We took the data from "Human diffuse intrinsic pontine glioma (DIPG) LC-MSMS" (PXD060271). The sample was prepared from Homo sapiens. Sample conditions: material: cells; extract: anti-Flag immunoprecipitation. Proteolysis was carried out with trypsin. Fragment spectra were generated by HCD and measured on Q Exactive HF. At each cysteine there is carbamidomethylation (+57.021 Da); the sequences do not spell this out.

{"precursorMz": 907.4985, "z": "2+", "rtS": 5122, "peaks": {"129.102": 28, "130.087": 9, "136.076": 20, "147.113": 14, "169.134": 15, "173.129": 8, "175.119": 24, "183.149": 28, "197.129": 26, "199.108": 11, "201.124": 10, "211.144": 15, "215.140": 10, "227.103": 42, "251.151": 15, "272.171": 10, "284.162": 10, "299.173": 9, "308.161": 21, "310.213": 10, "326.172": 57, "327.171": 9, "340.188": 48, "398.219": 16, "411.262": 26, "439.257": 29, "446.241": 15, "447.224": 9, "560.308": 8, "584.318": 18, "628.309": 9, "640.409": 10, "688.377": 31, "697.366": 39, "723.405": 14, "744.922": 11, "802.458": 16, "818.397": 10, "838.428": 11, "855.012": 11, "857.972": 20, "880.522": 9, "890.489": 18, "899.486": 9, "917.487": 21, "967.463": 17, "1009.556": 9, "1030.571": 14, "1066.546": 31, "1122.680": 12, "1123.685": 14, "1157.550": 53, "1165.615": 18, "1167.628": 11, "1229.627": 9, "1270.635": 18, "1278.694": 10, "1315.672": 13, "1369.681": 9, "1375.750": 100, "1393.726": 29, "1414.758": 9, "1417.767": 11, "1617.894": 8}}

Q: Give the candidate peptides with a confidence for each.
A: VPELPLVVEDKVEGYK (secure)

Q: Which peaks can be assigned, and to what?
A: y(1)-18 129.10, y(1)-17 130.09, imm(Y) 136.08, y(1) 147.11, a(2) 169.13, b(2) 197.13, b(3)-18 308.16, PLV internal 310.21, b(3) 326.17, PEL internal 340.19, a(4) 411.26, b(4) 439.26, y(12)(2+) 688.38, y(6) 723.41, y(13)(2+) 744.92, y(7) 838.43, y(15)(2+) 857.97, y(8) 967.46, y(9) 1066.55, y(10) 1165.62, y(11) 1278.69, y(12) 1375.75, y(14) 1617.89

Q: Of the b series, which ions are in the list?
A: b2, b3 and b4.

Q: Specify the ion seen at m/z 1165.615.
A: The peak at m/z 1165.615 is the ion y(10), which here means the last 10 residues (VVEDKVEGYK), charge 1+.